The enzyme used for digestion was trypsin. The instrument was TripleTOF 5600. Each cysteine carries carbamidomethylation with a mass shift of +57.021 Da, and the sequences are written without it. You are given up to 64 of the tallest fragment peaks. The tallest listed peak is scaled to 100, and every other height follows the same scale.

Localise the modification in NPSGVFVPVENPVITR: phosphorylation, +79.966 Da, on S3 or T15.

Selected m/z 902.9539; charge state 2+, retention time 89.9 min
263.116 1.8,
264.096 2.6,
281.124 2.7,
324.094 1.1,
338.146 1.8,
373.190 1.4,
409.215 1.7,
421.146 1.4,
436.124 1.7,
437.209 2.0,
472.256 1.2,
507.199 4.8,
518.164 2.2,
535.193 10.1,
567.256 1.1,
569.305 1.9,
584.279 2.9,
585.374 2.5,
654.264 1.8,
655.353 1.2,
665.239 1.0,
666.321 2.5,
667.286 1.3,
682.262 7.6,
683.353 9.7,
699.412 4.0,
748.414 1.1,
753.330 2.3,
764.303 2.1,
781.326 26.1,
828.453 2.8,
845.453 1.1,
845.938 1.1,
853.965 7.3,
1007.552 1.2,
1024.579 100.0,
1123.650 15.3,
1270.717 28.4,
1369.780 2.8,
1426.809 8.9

It is S3, and not T15, that fits b7 at 781.326, y9 at 1024.579 and y11 at 1270.717. S3 carries the modification: NPS(+79.97)GVFVPVENPVITR.

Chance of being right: 0.99
Peak identities:
585.374,y5
699.412,y6
828.453,y7
1024.579,y9
1123.650,y10
1270.717,y11
1369.780,y12
1426.809,y13
845.938,y15++
436.124,b4
535.193,b5
682.262,b6
781.326,b7
1007.552,y9-NH3
748.414,y14-H3PO4++
281.124,b3-H3PO4
338.146,b4-H3PO4
518.164,b5-NH3
584.279,b6-H3PO4
665.239,b6-NH3
683.353,b7-H3PO4
764.303,b7-NH3
507.199,a5
654.264,a6
753.330,a7
853.965,parent-H3PO4++
324.094,int S(+79.97)GV
421.146,int PS(+79.97)GV
667.286,int PS(+79.97)GVFV